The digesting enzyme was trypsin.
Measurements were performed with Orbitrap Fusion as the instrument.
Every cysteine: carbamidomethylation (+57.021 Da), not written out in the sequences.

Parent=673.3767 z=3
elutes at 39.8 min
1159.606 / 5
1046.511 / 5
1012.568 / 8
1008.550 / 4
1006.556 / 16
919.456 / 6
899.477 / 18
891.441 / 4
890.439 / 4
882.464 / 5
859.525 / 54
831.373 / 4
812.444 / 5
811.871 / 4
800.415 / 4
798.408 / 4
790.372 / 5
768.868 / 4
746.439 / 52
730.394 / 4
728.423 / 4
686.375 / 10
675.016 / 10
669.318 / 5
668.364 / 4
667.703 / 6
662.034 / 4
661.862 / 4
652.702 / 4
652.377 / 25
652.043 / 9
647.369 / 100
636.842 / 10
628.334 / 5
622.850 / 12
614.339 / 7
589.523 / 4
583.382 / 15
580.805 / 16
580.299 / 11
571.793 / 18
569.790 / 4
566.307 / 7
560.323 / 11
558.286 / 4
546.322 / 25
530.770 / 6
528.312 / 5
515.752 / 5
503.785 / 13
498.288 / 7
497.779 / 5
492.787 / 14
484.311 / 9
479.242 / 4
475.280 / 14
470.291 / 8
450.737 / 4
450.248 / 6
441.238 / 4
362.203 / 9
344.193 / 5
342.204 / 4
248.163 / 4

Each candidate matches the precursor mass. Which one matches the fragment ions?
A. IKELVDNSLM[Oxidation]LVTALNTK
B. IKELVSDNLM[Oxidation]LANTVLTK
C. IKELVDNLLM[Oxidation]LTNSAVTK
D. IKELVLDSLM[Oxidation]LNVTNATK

A: IKELVDNSLM[Oxidation]LVTALNTK. Matched b and y ions by option: 20 for A, 14 for B, 4 for C and 3 for D.

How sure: confident, 99%
Fragment matches: y2 (248.163); y3 (362.203); y4 (475.280); y5 (546.322); y6 (647.369); y7 (746.439); y8 (859.525); y9 (1006.556); y9²⁺ (503.785); y10²⁺ (560.323); b4 (484.311); b5 (583.382); b7 (812.444); b8 (899.477); b8²⁺ (450.248); b9 (1012.568); b10 (1159.606); b10²⁺ (580.299); b11²⁺ (636.842); b12²⁺ (686.375); y3-H2O (344.193); y5-H2O (528.312); y7-H2O (728.423); b8-NH3 (882.464); b8-H2O²⁺ (441.238); b9-H2O²⁺ (497.779); b10-NH3²⁺ (571.793); b11-NH3²⁺ (628.334); parent-CH4SO³⁺ (652.043); parent-NH3³⁺ (667.703); int ELV (342.204); b10²⁺ iso1 (580.805)